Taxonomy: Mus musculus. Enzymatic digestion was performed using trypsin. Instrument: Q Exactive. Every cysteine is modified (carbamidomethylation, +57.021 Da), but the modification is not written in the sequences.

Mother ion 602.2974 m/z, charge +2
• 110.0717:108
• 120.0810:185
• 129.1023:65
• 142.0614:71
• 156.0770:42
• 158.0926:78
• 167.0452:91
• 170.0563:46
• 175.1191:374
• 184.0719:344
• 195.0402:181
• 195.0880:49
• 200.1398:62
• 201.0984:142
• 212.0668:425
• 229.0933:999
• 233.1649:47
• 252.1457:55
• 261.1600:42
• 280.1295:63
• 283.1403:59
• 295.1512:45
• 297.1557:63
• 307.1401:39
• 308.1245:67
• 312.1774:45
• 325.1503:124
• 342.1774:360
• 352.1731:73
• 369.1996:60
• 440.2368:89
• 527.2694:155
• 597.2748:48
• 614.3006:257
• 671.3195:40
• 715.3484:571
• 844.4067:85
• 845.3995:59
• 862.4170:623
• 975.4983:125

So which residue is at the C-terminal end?
Arginine, R.

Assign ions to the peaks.
175.12 (y(1)), 312.18 (y(2)), 369.20 (y(3)), 440.24 (y(4)), 527.27 (y(5)), 614.30 (y(6)), 715.35 (y(7)), 862.42 (y(8)), 975.50 (y(9)), 229.09 (b(2)), 342.18 (b(3)), 158.09 (y(1)-NH3), 295.15 (y(2)-NH3), 352.17 (y(3)-NH3), 597.27 (y(6)-NH3), 844.41 (y(8)-H2O), 212.07 (b(2)-NH3), 325.15 (b(3)-NH3), 201.10 (a(2)), 195.09 (int GH), 233.16 (int LF-CO), 261.16 (int LF), 110.07 (imm. H), 120.08 (imm. F)

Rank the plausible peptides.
{"NNLFTSSAGHR": "99%"}

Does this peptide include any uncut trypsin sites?
There are none.

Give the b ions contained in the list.
b2 and b3.